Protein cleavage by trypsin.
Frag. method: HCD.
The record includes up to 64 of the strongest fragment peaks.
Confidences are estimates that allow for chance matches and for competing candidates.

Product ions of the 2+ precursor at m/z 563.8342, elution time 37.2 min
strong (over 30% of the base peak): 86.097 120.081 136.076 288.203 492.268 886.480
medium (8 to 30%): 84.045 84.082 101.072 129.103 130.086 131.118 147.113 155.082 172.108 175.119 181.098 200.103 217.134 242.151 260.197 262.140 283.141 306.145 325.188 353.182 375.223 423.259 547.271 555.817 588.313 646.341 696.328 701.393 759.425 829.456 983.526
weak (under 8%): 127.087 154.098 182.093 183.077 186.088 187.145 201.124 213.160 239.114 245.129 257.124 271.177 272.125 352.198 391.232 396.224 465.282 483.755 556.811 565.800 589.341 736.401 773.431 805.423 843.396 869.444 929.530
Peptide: QLLLANADLR
How sure: 90%
Elemental formula: C49H87N15O15 | Calculated mass: 1125.6506 Da | Precursor mass error: +2.9 ppm | Explained intensity: 28%
Peak annotations: Imm-Q-NH3 (84.045), Imm-L/I (86.097), a1+ (101.072), y1+ (175.119), b2+ (242.151), y2-NH3+ (271.177), y2+ (288.203), y5+ (588.313)
Looks chimeric with: QAGLIVGDIDK, 2+, precursor 564.82. Ions: y1+ (147.113), b2+ (200.103), b3+ (257.124), y2+ (262.140), y3+ (375.223), y5+ (547.271), y6+ (646.341), y7+ (759.425), y9+ (929.530)